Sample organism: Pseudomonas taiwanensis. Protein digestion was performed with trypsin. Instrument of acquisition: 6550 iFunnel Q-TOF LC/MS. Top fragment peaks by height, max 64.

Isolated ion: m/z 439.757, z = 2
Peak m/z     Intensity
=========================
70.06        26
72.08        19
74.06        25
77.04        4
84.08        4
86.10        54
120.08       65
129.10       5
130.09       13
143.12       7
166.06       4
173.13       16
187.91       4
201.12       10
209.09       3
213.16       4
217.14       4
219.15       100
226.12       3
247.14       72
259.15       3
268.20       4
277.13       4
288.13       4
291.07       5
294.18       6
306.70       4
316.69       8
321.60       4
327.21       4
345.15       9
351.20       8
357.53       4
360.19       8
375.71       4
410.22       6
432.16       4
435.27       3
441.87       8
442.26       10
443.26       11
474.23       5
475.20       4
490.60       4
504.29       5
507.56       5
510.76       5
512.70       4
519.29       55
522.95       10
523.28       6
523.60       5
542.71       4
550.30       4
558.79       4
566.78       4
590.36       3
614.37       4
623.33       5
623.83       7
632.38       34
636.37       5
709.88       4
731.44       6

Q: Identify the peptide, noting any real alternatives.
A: FVIPAGFK 98%

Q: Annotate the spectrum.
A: y2 at 294.18, y3 at 351.20, y5 at 519.29, y6 at 632.38, y6++ at 316.69, y7 at 731.44, b2 at 247.14, y1-H2O at 129.10, y1-NH3 at 130.09, a2 at 219.15, imm P at 70.06, imm V at 72.08, imm K-NH3 at 84.08, imm L/I at 86.10, imm F at 120.08

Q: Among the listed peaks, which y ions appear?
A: y2, y3, y5, y6 and y7.

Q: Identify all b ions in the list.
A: b2.

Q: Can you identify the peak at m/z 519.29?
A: The ion y5 gives the peak at m/z 519.29; it corresponds to the last 5 residues (PAGFK), charge 1+.

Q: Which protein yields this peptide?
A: Cupin domain-containing protein (HU747_09895, A0ABR6V5X8), residues 93 to 100.